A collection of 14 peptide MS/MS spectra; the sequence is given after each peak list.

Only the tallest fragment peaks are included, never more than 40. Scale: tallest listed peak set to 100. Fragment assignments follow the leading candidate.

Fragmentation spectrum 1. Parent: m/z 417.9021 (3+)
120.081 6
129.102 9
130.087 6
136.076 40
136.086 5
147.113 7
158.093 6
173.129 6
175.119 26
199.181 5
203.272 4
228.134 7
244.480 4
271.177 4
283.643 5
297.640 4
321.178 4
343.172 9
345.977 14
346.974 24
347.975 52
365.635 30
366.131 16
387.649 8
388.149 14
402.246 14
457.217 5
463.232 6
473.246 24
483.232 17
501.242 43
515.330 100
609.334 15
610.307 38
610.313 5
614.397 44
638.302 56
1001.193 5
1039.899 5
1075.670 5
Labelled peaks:
y1-NH3: 158.09
y1: 175.12
int IN: 228.13
y2-NH3: 271.18
b3: 343.17
y3: 402.25
a5: 473.25
b5-H2O: 483.23
b5: 501.24
y4: 515.33
a6: 610.31
y5: 614.40
b6: 638.30
Interpretation: RADGTHVINLR
Probability correct: 99%

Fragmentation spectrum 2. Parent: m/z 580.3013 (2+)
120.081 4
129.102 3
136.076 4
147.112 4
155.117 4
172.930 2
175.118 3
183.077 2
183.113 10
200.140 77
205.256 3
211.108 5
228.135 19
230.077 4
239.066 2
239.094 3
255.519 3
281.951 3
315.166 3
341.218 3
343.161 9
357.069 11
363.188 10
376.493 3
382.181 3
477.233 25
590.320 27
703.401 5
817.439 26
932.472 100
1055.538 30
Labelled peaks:
y1-H2O: 129.10
y1: 147.11
a2: 200.14
b2-NH3: 211.11
b2: 228.14
int DN: 230.08
a3: 315.17
int NIL: 341.22
b3: 343.16
y3: 363.19
y4: 477.23
y5: 590.32
y6: 703.40
y7: 817.44
y8: 932.47
Interpretation: NLDNILNSEK
Probability correct: 99%

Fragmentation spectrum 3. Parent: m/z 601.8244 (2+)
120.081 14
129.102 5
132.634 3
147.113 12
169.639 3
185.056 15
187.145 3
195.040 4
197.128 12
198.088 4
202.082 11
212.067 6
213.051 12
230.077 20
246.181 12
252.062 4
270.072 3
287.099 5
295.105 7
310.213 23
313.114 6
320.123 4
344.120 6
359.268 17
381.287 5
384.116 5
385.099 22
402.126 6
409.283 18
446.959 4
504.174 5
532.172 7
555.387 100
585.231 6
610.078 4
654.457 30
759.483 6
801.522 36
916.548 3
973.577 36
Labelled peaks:
imm(F): 120.08
y1-H2O: 129.10
y1: 147.11
int VP: 197.13
a2: 202.08
b2-H2O: 212.07
b2-NH3: 213.05
b2: 230.08
y2: 246.18
b3-NH3: 270.07
b3: 287.10
int PVL: 310.21
int GDF: 320.12
y3: 359.27
b4-H2O: 384.12
b4-NH3: 385.10
b4: 402.13
int VPVL: 409.28
b5-NH3: 532.17
y5: 555.39
y6: 654.46
y7: 801.52
y8: 916.55
y9: 973.58
Interpretation: DNGDFVPVLVK
Probability correct: 99%

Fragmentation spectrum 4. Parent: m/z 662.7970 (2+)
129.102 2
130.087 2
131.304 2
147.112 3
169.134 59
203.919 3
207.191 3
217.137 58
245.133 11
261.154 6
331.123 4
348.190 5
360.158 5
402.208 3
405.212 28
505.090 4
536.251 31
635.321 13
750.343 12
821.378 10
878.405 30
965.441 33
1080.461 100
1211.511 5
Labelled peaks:
y1-H2O: 129.10
y1-NH3: 130.09
y1: 147.11
a2: 217.14
b2: 245.13
y3: 261.15
int DSGA: 331.12
y4: 348.19
b3: 360.16
y5: 405.21
y6: 536.25
y7: 635.32
y8: 750.34
y9: 821.38
y10: 878.41
y11: 965.44
y12: 1080.46
y13: 1211.51
Interpretation: LMDSGADVMGSGGK
Probability correct: 99%

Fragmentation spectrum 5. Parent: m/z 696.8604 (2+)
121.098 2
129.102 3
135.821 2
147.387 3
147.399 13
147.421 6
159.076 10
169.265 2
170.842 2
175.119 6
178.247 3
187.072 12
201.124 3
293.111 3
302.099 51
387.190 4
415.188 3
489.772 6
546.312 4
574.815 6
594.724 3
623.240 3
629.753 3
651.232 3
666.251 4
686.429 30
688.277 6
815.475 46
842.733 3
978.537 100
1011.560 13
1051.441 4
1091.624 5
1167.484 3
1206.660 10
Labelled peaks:
a2: 159.08
y1: 175.12
b2: 187.07
int YE: 293.11
b3: 302.10
a4: 387.19
b4: 415.19
y8++: 489.77
y9++: 546.31
y6: 686.43
y7: 815.48
y8: 978.54
y9: 1091.62
y10: 1206.66
Interpretation: DADIYEAQALKR
Probability correct: 99%

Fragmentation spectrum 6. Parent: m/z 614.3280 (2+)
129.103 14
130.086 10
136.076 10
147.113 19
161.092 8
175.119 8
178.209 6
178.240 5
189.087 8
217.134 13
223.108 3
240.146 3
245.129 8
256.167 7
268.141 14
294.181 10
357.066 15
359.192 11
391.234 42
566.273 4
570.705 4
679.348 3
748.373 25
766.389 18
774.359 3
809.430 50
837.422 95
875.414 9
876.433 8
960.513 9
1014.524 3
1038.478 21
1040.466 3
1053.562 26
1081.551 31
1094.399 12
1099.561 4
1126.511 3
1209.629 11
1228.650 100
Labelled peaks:
y1-H2O: 129.10
y1-NH3: 130.09
y1: 147.11
int PF-CO: 217.13
a2: 240.15
int PF: 245.13
b2: 268.14
y2: 294.18
y3: 391.23
b5: 566.27
b6: 679.35
b7-H2O: 748.37
b7: 766.39
a8: 809.43
b8: 837.42
y9: 960.51
b10: 1081.55
Interpretation: (pyro)-QRPSNLSAPFK
Probability correct: 99%

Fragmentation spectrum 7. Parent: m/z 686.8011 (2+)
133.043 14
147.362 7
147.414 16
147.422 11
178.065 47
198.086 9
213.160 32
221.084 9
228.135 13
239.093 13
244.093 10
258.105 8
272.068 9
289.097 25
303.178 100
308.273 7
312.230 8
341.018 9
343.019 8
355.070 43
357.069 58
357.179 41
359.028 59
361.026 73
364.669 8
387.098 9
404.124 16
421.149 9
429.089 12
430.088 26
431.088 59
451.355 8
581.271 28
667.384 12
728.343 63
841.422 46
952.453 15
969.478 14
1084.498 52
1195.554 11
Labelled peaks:
a1: 133.04
int QD: 244.09
b2-NH3: 272.07
b2: 289.10
y2: 303.18
int DQL: 357.18
y5++: 364.67
b3-NH3: 387.10
b3: 404.12
y4: 581.27
y5: 728.34
y6: 841.42
y7-NH3: 952.45
y7: 969.48
y8: 1084.50
y9-NH3: 1195.55
Interpretation: C(cam)QDQLFYDQR
Probability correct: 99%

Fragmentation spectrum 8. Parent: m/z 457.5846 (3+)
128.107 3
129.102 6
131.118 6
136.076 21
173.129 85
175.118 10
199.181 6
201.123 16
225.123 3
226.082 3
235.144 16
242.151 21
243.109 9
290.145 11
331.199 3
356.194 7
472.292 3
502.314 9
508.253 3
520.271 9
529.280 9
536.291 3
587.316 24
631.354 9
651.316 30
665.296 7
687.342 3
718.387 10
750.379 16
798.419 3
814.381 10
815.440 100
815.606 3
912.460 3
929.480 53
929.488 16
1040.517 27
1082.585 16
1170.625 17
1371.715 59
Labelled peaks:
y1-H2O: 129.10
a2: 173.13
b2: 201.12
int IQ: 242.15
int QN: 243.11
int IQN: 356.19
y4: 502.31
y9-H2O++: 520.27
y9++: 529.28
y5: 631.35
y6: 718.39
y7-NH3: 798.42
y7: 815.44
y8-NH3: 912.46
y8: 929.48
y9-NH3: 1040.52
y10: 1170.63
Interpretation: SIIQNPSEAQRK
Probability correct: 99%

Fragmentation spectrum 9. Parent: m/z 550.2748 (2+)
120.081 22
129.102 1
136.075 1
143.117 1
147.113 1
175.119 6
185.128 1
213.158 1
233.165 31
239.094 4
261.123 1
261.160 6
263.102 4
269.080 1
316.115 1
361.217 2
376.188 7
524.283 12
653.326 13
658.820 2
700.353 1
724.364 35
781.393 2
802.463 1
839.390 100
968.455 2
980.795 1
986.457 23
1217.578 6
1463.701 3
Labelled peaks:
imm(F): 120.08
imm(Y): 136.08
y1: 175.12
a2: 233.17
b2: 261.16
int FD: 263.10
int DAE: 316.12
y3: 361.22
b3: 376.19
y4: 524.28
y5: 653.33
y6: 724.36
y7: 839.39
y8-H2O: 968.46
y8: 986.46
Interpretation: LFDAEYSVR
Probability correct: 99%

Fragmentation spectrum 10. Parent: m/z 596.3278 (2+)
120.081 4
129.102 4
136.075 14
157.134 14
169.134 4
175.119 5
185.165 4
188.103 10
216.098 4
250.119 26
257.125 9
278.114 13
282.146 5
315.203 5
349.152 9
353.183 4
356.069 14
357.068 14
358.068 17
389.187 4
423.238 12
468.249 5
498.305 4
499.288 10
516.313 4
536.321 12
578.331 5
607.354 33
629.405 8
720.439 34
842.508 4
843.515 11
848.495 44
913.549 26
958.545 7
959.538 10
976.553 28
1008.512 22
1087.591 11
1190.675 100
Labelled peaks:
imm(F): 120.08
y1: 175.12
a2: 188.10
b2: 216.10
y3: 423.24
y4: 536.32
y5: 607.35
y6: 720.44
y7: 848.50
y8-H2O: 958.55
y8-NH3: 959.54
y8: 976.55
Interpretation: NTQQLALTFR
Probability correct: 99%

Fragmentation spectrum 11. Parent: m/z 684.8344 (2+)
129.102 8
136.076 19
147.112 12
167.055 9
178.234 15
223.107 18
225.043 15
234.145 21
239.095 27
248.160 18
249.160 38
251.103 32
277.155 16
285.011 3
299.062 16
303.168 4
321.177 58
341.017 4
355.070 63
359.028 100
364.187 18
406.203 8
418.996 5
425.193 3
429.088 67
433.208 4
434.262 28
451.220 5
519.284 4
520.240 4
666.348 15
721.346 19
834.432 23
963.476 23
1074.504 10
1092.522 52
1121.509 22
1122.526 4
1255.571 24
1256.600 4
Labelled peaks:
y1-H2O: 129.10
imm(Y): 136.08
y1: 147.11
y2: 248.16
a2: 249.16
b2: 277.16
b3: 406.20
y4: 519.28
y6: 721.35
y7: 834.43
y8: 963.48
y9-H2O: 1074.50
y9: 1092.52
b9: 1121.51
y10: 1255.57
Interpretation: LYEELSDRDTK
Probability correct: 99%

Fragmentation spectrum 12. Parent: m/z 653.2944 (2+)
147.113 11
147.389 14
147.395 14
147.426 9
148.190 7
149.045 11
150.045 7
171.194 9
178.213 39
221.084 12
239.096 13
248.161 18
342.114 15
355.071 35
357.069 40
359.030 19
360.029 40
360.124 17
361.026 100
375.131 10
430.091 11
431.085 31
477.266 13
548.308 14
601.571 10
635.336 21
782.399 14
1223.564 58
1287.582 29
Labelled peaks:
y1: 147.11
y2: 248.16
b3-NH3: 360.12
y4: 477.27
y5: 548.31
y6: 635.34
y7: 782.40
Interpretation: QTM(ox)M(ox)FSATQTK
Probability correct: 99%

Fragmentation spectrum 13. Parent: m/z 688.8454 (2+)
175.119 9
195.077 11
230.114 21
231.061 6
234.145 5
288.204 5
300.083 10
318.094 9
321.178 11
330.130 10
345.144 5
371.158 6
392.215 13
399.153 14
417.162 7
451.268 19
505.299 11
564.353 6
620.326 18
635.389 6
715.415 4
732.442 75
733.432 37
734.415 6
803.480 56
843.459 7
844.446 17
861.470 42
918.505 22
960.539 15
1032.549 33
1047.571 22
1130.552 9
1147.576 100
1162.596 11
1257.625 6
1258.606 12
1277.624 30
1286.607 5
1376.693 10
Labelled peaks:
y1: 175.12
b2: 230.11
y2: 288.20
b3: 345.14
y3: 451.27
y4: 564.35
y5: 635.39
y6-NH3: 715.42
y6: 732.44
y7: 803.48
y8: 918.51
y9: 1032.55
y10-NH3: 1130.55
y10: 1147.58
y11-H2O: 1257.63
y11-NH3: 1258.61
parent: 1376.69
Interpretation: TQDNDAPAIYIR
Probability correct: 99%

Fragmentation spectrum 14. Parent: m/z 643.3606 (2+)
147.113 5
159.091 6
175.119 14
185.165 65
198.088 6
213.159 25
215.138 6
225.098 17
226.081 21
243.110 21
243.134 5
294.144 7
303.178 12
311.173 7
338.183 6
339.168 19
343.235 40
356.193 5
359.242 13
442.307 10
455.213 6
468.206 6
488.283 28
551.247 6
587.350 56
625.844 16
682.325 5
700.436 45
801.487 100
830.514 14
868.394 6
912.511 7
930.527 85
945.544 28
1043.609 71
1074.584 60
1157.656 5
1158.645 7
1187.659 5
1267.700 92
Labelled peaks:
y1: 175.12
int IV-CO: 185.17
int IV: 213.16
int TI: 215.14
b2-H2O: 225.10
b2-NH3: 226.08
b2: 243.11
int LE: 243.13
b3-H2O: 338.18
b3-NH3: 339.17
b3: 356.19
y3: 359.24
b4-NH3: 468.21
y4: 488.28
y5: 587.35
y6: 700.44
y7: 801.49
y8-H2O: 912.51
y8: 930.53
y9: 1043.61
y10: 1157.66
Interpretation: QNLETIVEAIR
Probability correct: 99%

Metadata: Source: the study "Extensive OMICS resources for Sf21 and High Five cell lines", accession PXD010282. The study's record names Spodoptera frugiperda and Trichoplusia ni. For digestion, trypsin was used. These are deconvoluted peaks, so an ion of higher charge, the precursor included, can appear at its 1+ m/z.